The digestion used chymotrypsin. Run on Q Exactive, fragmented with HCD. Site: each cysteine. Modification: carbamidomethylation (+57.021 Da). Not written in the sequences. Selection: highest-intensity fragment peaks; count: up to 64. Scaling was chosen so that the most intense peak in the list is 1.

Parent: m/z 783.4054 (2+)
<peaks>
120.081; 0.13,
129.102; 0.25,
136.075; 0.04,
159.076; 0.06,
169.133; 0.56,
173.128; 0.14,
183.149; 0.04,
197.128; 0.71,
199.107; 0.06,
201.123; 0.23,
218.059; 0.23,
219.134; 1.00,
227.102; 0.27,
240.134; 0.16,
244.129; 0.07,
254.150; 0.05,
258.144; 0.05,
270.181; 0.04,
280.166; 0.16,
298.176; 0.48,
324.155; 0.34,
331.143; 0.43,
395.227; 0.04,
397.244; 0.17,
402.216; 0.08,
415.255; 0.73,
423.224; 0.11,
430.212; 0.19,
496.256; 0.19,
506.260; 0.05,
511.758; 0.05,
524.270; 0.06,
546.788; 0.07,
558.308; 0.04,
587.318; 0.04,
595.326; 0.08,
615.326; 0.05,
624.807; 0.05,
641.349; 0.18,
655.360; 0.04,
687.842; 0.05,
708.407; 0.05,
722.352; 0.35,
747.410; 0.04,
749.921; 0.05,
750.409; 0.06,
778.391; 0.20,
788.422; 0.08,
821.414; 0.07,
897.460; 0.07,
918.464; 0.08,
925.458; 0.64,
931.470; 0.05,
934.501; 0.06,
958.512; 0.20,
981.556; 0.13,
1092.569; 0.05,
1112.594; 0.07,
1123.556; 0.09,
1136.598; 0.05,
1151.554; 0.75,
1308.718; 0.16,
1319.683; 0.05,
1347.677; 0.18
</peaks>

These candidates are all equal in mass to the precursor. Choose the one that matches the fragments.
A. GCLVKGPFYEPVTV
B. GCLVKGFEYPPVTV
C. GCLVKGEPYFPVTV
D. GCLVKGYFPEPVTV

Answer: D
How many b and y ions match? 12 for A, 11 for B, 11 for C and 16 for D.

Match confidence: 99%
Ion assignments: 219.134 (y2) | 415.255 (y4) | 641.349 (y6) | 788.422 (y7) | 1136.598 (y10) | 218.059 (b2) | 331.143 (b3) | 430.212 (b4) | 558.308 (b5) | 615.326 (b6) | 778.391 (b7) | 925.458 (b8) | 511.758 (b9^2) | 1151.554 (b10) | 624.807 (b11^2) | 1347.677 (b12) | 201.123 (y2-H2O) | 397.244 (y4-H2O) | 402.216 (a4) | 897.460 (a8) | 1123.556 (a10) | 1319.683 (a12) | 169.133 (PV-CO internal) | 197.128 (PV internal) | 199.107 (PE-CO internal) | 227.102 (PE internal) | 280.166 (PVT-H2O internal) | 298.176 (PVT internal) | 324.155 (PEP internal) | 423.224 (PEPV internal) | 496.256 (KGYF internal) | 524.270 (PEPVT internal) | 120.081 (imm(F)) | 136.075 (imm(Y))